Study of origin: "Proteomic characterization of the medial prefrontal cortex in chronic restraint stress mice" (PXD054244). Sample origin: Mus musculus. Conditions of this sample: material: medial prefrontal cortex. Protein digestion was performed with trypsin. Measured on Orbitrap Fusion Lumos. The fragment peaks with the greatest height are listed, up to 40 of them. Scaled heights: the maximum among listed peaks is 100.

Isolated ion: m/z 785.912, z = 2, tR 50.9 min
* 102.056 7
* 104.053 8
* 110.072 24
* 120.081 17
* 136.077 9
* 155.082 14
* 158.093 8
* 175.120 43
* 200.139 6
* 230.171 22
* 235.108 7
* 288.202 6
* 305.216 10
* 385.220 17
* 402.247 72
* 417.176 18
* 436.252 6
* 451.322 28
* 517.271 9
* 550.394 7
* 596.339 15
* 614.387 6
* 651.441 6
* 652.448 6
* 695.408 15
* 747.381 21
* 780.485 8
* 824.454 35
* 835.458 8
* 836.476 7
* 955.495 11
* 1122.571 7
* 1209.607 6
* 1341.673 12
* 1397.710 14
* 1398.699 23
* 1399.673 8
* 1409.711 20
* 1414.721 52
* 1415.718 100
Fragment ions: {"y1": 175.120, "y2": 288.202, "y3": 402.247, "y4": 517.271, "y6": 747.381, "y9": 1122.571, "y10": 1209.607, "b3": 596.339, "b4": 695.408, "b5": 824.454, "b6": 955.495, "y1-NH3": 158.093, "y3-NH3": 385.220, "SF internal": 235.108, "immonium E": 102.056, "immonium M": 104.053, "immonium F": 120.081, "whole tag": 305.216}
Match: [TMTpro]-GSFVEMVDNLR
Match probability: 90%
Mods: a TMTpro tag on the N-terminus | From protein: Beta-secretase 1 (Bace1, P56818) | Protein positions: 58-68 | Measured neutral mass: 1569.809 Da